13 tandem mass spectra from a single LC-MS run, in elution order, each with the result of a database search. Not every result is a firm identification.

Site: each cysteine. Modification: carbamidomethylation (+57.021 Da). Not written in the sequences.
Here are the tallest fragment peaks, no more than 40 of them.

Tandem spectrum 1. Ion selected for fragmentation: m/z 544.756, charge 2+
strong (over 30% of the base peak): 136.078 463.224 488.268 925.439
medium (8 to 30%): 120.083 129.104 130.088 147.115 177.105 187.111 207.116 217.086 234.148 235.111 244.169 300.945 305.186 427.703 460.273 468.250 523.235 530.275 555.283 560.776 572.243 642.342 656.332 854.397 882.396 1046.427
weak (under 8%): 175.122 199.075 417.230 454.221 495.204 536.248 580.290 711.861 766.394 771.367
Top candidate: YAT(-h2o)DTSYASK [0.85]; else YATD(-h2o)TSYASK [0.05]
Too few site-determining ions to place the modification firmly.
Modifications: dehydration on T3
Molecular formula: C48H69N11O18
Measured neutral mass: 1087.497 Da
Order not fixed by the main ion series: none
Assigned peaks for the first candidate: 129.10 = y1-H2O+, 130.09 = y1-NH3+, 136.08 = immonium Y, 147.12 = y1+, 199.08 = internal T(-h2o)D, 207.12 = a2+, 217.09 = internal DT, 234.15 = y2+, 235.11 = b2+, 305.19 = y3+, 427.70 = y8++, 454.22 = y9-H2O++, 463.22 = y9++, 468.25 = y4+, 536.25 = p-NH3++, 555.28 = y5+, 656.33 = y6+, 771.37 = y7+, 854.40 = y8+, 925.44 = y9+

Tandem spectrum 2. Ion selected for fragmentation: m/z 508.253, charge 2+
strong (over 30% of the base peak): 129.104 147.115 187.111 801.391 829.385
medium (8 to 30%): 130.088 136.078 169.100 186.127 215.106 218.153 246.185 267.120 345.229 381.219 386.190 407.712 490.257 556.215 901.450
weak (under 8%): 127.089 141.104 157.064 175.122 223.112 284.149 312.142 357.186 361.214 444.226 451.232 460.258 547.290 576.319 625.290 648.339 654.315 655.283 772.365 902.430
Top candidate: GKGFEDYAK with an M+1 precursor [0.85]; else anything else [0.15]
Modifications: none
Molecular formula: C46H67N11O15
Measured neutral mass: 1014.491 Da (M+1 peak)
Order not fixed by the main ion series: G1-K2, E5-D6
Assigned peaks: 129.10 = y1-H2O+, 130.09 = y1-NH3+, 136.08 = immonium Y, 147.12 = y1+, 169.10 = b2-NH3+, 186.13 = b2+, 218.15 = y2+, 381.22 = y3+, 625.29 = y5+, 772.37 = y6+, 829.39 = y7+

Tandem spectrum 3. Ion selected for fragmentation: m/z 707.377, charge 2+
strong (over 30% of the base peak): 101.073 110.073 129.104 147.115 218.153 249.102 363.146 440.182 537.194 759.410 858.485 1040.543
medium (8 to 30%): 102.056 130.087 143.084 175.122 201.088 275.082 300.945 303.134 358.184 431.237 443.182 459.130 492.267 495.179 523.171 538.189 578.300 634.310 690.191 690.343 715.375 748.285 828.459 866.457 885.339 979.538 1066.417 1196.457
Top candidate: SSQMLFNIHHAK with an M+1 precursor [0.90]
Modifications: none
Molecular formula: C62H97N19O17S
Organism: Carnobacterium divergens
Measured neutral mass: 1412.739 Da (M+1 peak)
Order not fixed by the main ion series: S1-Q3, F6-I8
Assigned peaks: 101.07 = immonium Q, 110.07 = immonium H, 129.10 = y1-H2O+, 130.09 = y1-NH3+, 147.12 = y1+, 218.15 = y2+, 303.13 = b3+, 492.27 = y4+, 866.46 = y7+, 979.54 = y8+

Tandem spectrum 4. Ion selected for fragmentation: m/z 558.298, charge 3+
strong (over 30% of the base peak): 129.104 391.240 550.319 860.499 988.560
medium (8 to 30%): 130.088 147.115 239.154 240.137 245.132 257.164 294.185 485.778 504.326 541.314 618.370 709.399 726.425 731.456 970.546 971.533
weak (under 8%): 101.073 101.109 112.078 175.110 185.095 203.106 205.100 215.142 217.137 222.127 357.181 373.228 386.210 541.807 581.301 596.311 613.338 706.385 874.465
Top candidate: TTASIDLGAHPEYLGK [0.45]; else anything else [0.55]
Measured neutral mass: 1671.872 Da
Assigned peaks: 130.09 = y1-NH3+, 147.12 = y1+, 175.11 = a2+, 185.10 = b2-H2O+, 203.11 = b2+, 706.39 = y6+

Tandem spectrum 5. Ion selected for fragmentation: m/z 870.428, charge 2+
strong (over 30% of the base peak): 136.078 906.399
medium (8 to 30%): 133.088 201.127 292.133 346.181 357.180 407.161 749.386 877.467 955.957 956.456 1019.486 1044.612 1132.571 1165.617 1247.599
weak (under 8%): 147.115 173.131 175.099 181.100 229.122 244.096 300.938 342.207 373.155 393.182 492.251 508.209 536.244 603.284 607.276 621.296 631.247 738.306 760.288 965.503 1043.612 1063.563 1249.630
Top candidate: VTYQDLLPASDMEEK with an M+1 precursor [0.99]
Modifications: none
Molecular formula: C75H119N17O28S
Organism: Carnobacterium divergens
Measured neutral mass: 1738.841 Da (M+1 peak)
Order not fixed by the main ion series: V1-T2, Y3-Q4, P8-A9, S10-D11, M12-E14
Assigned peaks: 136.08 = immonium Y, 147.12 = y1+, 173.13 = a2+, 201.13 = b2+, 229.12 = internal DL, 244.10 = internal QD, 292.13 = internal YQ, 342.21 = internal DLL, 346.18 = b3-H2O+, 357.18 = internal QDL, 393.18 = internal TYQ, 407.16 = internal YQD, 492.25 = b4+, 508.21 = internal TYQD, 536.24 = y4+, 607.28 = b5+, 631.25 = internal PASDME, 738.31 = y6+, 906.40 = y8+, 1019.49 = y9+, 1132.57 = y10+, 1247.60 = y11+

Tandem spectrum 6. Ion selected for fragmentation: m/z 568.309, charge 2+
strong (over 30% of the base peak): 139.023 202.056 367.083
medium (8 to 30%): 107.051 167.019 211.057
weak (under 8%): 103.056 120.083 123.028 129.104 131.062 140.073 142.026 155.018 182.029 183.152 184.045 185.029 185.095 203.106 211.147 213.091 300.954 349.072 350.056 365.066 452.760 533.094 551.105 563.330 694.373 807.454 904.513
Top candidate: ETPIMMLTAK with an M+1 precursor [0.90]
Modifications: none
Molecular formula: C49H87N11O15S2
Measured neutral mass: 1134.603 Da (M+1 peak)
Order not fixed by the main ion series: E1-T2, M6-K10
Assigned peaks: 129.10 = y1-H2O+, 203.11 = a2+, 213.09 = b2-H2O+, 452.76 = y8++, 563.33 = y5+, 694.37 = y6+, 807.45 = y7+, 904.51 = y8+

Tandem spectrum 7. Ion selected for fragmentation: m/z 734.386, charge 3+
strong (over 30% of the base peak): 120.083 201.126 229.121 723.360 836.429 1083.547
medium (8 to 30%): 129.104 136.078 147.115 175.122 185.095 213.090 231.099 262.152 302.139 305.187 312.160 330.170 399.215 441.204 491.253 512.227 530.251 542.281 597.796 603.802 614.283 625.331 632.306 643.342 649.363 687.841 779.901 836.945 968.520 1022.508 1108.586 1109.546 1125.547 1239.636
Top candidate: DLTEALIAYQN(deam)GYVHLHSR [0.98]
Modifications: deamidation on N11
Molecular formula: C98H149N27O31
Organism: Carnobacterium divergens
Measured neutral mass: 2200.136 Da
Order not fixed by the main ion series: D1-L2, E4-A5, Y9-Q10, G12-V14, H15-L16
Assigned peaks: 136.08 = immonium Y, 175.12 = y1+, 201.13 = a2+, 213.09 = internal TE-H2O, 229.12 = b2+, 231.10 = internal TE, 262.15 = y2+, 302.14 = internal TEA, 312.16 = b3-H2O+, 330.17 = b3+, 399.22 = y3+, 441.20 = b4-H2O+, 530.25 = b5+, 542.28 = y9++, 597.80 = y10-NH3++, 625.33 = b6-H2O+, 643.34 = b6+, 649.36 = y5+, 687.84 = y11++, 723.36 = y12++, 779.90 = y13++, 968.52 = y8+, 1083.55 = y9+

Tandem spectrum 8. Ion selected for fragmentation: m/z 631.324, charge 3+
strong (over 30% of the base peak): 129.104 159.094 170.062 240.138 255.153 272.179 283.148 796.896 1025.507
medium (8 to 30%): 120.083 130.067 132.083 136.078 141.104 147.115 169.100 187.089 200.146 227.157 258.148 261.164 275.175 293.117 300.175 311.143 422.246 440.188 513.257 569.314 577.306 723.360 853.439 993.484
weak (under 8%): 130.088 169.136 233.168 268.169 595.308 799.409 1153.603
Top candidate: WLFYEKPETEFFGAK [0.99]
Modifications: none
Molecular formula: C94H126N18O24
Measured neutral mass: 1890.950 Da
Cleavage: one end was not made by the enzyme
Order not fixed by the main ion series: Y4-E5, P7-E8, T9-E10, G13-A14
Assigned peaks: 120.08 = immonium F, 129.10 = y1-H2O+, 130.09 = y1-NH3+, 136.08 = immonium Y, 147.12 = y1+, 159.09 = immonium W, 233.17 = internal LF-CO, 258.15 = y3-NH3+, 261.16 = internal LF, 272.18 = a2+, 275.18 = y3+, 283.15 = internal FY-CO, 293.12 = internal YE, 300.18 = b2+, 311.14 = internal FY, 422.25 = y4+, 440.19 = internal FYE, 513.26 = y9++, 569.31 = y5+, 577.31 = y10++, 723.36 = y12++, 796.90 = y13++, 799.41 = y7+, 853.44 = y14++, 1025.51 = y9+, 1153.60 = y10+

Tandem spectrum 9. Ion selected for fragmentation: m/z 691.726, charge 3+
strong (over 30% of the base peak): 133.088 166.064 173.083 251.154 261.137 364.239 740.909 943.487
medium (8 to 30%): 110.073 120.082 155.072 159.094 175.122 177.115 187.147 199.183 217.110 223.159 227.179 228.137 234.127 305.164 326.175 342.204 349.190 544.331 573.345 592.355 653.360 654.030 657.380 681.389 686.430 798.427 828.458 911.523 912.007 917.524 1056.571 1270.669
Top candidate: IHLIDPLDVIDFHNLAAR with an M+1 precursor [0.99]
Modifications: none
Molecular formula: C95H150N26O26
Measured neutral mass: 2072.156 Da (M+1 peak)
Order not fixed by the main ion series: I1-H2, P6-L7, N14-A17
Assigned peaks: 110.07 = immonium H, 120.08 = immonium F, 175.12 = y1+, 199.18 = internal LI-CO, 223.16 = a2+, 227.18 = internal LI, 228.14 = internal NL, 251.15 = b2+, 326.18 = internal IDP, 364.24 = b3+, 544.33 = y5+, 592.36 = b5+, 653.36 = internal PLDVID, 681.39 = y6+, 740.91 = y13++, 798.43 = y14++, 828.46 = y7+, 917.52 = b8+, 943.49 = y8+, 1056.57 = y9+, 1270.67 = y11+

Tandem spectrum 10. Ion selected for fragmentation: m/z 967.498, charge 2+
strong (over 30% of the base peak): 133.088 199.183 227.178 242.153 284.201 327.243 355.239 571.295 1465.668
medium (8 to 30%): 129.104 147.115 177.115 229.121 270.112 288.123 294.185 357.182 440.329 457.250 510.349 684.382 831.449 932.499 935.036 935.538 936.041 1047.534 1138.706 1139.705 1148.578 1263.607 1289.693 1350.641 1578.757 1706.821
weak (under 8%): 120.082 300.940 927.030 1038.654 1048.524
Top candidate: LIGAIDSDTDTFINYFK with an M+1 precursor [0.99]
Modifications: none
Molecular formula: C89H133N19O29
Measured neutral mass: 1932.981 Da (M+1 peak)
Order not fixed by the main ion series: none
Assigned peaks: 120.08 = immonium F, 129.10 = y1-H2O+, 147.12 = y1+, 199.18 = a2+, 227.18 = b2+, 229.12 = internal ID, 242.15 = internal IGA, 284.20 = b3+, 294.19 = y2+, 327.24 = a4+, 355.24 = b4+, 357.18 = internal GAID, 457.25 = y3+, 571.30 = y4+, 684.38 = y5+, 831.45 = y6+, 932.50 = y7+, 1047.53 = y8+, 1148.58 = y9+, 1263.61 = y10+, 1350.64 = y11+, 1465.67 = y12+, 1578.76 = y13+, 1706.82 = y15+

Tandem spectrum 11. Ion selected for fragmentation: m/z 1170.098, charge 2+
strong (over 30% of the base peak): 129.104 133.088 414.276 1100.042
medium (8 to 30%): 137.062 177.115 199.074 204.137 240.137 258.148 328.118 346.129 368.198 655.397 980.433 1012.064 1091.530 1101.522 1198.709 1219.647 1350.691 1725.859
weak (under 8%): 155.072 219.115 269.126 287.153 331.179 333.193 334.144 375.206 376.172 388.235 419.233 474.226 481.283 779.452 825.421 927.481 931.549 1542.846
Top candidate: TYSLFTTNYGSIDNSFIPLGK with an M+1 precursor [0.35]; else TYSLFTTN(deam)YGSIDNSFIPLGK [0.05]; else TYSLFTTNYGSIDN(deam)SFIPLGK [0.05]; else anything else [0.55]
The 1 Da shift has two readings: isotope or deamidation.
Measured neutral mass: 2338.181 Da (M+1 peak)
Assigned peaks for the first candidate: 204.14 = y2+, 334.14 = b3-H2O+, 414.28 = y4+

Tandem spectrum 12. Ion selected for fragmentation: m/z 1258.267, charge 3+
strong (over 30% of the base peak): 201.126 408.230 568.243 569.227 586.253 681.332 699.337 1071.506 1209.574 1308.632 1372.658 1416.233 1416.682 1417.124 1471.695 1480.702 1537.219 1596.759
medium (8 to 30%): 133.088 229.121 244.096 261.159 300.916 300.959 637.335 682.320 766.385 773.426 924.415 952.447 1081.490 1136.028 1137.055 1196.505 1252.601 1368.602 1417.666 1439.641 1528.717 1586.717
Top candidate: EVENNLNQSGAVVFEGIFTHFATADEADETQFNK with an M+1 precursor [0.80]; else EVENNLNQ(deam)SGAVVFEGIFTHFATADEADETQFNK [0.15]
The 1 Da shift has two readings: isotope or deamidation.
Organism: Carnobacterium divergens
Measured neutral mass: 3771.779 Da (M+1 peak)
Assigned peaks for the first candidate: 201.13 = a2+, 229.12 = b2+, 244.10 = internal EN, 261.16 = y2+, 408.23 = y3+, 568.24 = b5-H2O+, 569.23 = b5-NH3+, 586.25 = b5+, 637.34 = y5+, 681.33 = b6-H2O+, 682.32 = b6-NH3+, 699.34 = b6+, 766.39 = y6+, 924.42 = b8-NH3+, 952.45 = y8+, 1071.51 = y19++, 1081.49 = y9+, 1136.03 = y20++, 1196.51 = y10+, 1209.57 = y21++, 1308.63 = y23++, 1368.60 = y12+, 1372.66 = y25++, 1439.64 = y13+, 1471.70 = y27-NH3++, 1528.72 = y28-NH3++, 1537.22 = y28++, 1586.72 = y14+

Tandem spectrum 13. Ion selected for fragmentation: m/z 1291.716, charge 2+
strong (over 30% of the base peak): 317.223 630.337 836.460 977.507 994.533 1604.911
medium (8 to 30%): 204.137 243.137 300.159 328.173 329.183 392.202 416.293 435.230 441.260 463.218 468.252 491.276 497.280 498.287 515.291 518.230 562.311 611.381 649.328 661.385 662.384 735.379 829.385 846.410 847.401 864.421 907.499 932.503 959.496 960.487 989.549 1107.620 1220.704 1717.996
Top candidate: IEGYSVTNLPSSLLLSAGTDFVLGK with an M+1 precursor [0.99]
Modifications: none
Molecular formula: C117H189N27O38
Organism: Carnobacterium divergens
Measured neutral mass: 2581.417 Da (M+1 peak)
Order not fixed by the main ion series: I1-E2, Y4-V6, T7-N8, P10-L13, G18-F21, G24-K25
Assigned peaks: 204.14 = y2+, 243.14 = b2+, 300.16 = b3+, 317.22 = y3+, 416.29 = y4+, 611.38 = internal PSSLLL, 649.33 = b6+, 836.46 = y8+, 846.41 = b8-H2O+, 847.40 = b8-NH3+, 864.42 = b8+, 907.50 = y9+, 959.50 = b9-H2O+, 960.49 = b9-NH3+, 977.51 = b9+, 994.53 = y10+, 1107.62 = y11+, 1220.70 = y12+, 1604.91 = y16+, 1718.00 = y17+

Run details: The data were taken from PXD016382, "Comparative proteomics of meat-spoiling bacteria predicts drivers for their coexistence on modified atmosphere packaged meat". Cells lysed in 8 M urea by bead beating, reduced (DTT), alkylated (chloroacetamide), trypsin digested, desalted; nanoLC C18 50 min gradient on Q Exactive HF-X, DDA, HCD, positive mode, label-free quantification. Conditions of this sample: material: bacterial cells; medium: meat simulation medium; time: exponential growth phase. enzyme=trypsin. These are HCD spectra acquired on Q Exactive HF-X.